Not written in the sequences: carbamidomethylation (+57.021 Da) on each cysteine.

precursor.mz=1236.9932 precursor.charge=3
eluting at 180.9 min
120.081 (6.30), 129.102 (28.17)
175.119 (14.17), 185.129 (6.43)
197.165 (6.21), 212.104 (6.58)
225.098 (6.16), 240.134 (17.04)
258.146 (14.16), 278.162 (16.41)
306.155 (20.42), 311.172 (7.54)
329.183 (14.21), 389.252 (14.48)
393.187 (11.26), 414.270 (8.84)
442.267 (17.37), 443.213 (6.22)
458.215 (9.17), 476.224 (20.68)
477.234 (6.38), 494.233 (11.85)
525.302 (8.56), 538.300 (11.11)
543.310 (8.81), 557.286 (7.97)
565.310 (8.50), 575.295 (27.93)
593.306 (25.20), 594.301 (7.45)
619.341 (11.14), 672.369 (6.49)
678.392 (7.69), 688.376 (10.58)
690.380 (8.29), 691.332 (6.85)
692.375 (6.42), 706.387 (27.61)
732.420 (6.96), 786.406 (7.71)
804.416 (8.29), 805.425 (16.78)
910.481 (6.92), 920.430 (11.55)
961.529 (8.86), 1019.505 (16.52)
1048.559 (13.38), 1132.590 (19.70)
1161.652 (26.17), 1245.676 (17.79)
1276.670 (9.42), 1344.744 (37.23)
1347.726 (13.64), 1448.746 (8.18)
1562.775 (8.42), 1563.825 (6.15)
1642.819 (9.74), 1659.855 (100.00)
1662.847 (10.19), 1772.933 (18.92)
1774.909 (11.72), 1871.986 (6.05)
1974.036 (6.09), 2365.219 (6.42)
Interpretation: KEALTFDDVLLVPAHSTVLPNTADLSTQLTETIR
Chance of being right: 99%
Other candidates: -
Mods: none
Molecular formula: C164H270N42O55
Calculated mass: 3707.9622 Da
Error: -1.2 ppm
Intensity explained: 69%
Bond coverage: 24 of 33
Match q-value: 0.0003
Protein's organism: Proteus mirabilis
Observed mass: 3707.958 Da
What each peak is: immonium F (120.081) | y1 (175.119) | internal AL (185.129) | internal PN (212.104) | internal HS (225.098) | b2-18 (240.134) | b2 (258.146) | internal PAH (306.155) | b3-18 (311.172) | b3 (329.183) | y3 (389.252) | internal PAHS (393.187) | a4 (414.270) | b4 (442.267) | internal DDVL (443.213) | internal LTFD (477.234) | internal PAHST (494.233) | b5-18 (525.302) | b5 (543.310) | internal PAHSTV (593.306) | y5 (619.341) | b6-18 (672.369) | b6 (690.380) | y6 (732.420) | b17-18^2 (910.481) | b8 (920.430) | y8 (961.529) | b9 (1019.505) | y9 (1048.559) | b10 (1132.590) | y10 (1161.652) | b11 (1245.676) | y11 (1276.670) | b12 (1344.744) | y12 (1347.726) | y13 (1448.746) | y14 (1562.775) | y15-17 (1642.819) | y15 (1659.855) | y16 (1772.933) | y17 (1871.986) | y22 (2365.219)

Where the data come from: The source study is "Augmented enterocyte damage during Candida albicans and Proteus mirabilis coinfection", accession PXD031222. Species listed for the study: Candida albicans and Proteus mirabilis HI4320. Experimental condition: strain: HI4320; medium: KBM cell culture medium; treatment: none (unconditioned medium); time: 5 h. Enzymatic digestion was performed using trypsin. Measurements were performed with Q Exactive HF as the instrument.